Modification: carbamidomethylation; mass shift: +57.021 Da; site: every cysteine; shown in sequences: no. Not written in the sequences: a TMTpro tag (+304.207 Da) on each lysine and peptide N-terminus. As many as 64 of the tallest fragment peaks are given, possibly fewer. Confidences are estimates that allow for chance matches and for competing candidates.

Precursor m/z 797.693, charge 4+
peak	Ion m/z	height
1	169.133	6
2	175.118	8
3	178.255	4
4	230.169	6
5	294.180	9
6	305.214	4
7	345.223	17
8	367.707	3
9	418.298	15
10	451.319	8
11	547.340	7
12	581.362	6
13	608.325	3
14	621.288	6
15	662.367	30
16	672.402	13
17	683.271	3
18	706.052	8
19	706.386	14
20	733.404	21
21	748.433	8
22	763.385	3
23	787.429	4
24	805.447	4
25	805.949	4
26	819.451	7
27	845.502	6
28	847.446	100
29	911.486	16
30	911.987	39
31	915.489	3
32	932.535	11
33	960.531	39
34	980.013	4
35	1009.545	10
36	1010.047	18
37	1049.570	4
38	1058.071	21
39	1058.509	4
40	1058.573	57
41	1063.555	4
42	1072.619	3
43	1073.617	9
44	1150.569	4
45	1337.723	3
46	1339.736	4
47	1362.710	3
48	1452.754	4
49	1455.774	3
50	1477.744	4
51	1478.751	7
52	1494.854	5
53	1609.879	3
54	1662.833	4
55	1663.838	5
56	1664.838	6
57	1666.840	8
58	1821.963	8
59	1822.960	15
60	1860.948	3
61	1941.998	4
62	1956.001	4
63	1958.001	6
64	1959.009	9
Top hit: IEDANLIPPVPDDKFQDLVDAVR
Conf.: 0.99
PTMs: only the fixed ones
Monoisotopic mass: 3186.7422 Da
Bond coverage: 16 of 22
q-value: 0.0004
Protein match: Thrombospondin-1 (THBS1, P07996)
Location: 61-83
Taxon: Homo sapiens
Assigned peaks: 175.118 y1, 345.223 y3, 672.402 y6, 787.429 y7, 915.489 y8, 1494.854 y10, 1609.879 y11, 805.447 y11 2+, 1821.963 y13, 911.486 y13 2+, 1009.545 y15 2+, 1058.071 y16 2+, 418.298 b1, 547.340 b2, 662.367 b3, 733.404 b4, 847.446 b5, 960.531 b6, 1073.617 b7, 819.451 a5, 932.535 a6, 294.180 int. PPV, 621.288 int. PPVPDD, 305.214 whole tag, 805.949 y11 2+ iso1, 1010.047 y15 2+ iso1, 1822.960 y13 iso1

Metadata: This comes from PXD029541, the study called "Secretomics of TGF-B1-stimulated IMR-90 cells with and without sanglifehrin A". Species of origin: Homo sapiens. Sample conditions: strain: IMR-90; material: lung fibroblast culture supernatant (secretome); method: TMT multiplexed, Orbitrap Fusion Lumos; extract: tryptic peptides. The proteins had been digested by trypsin.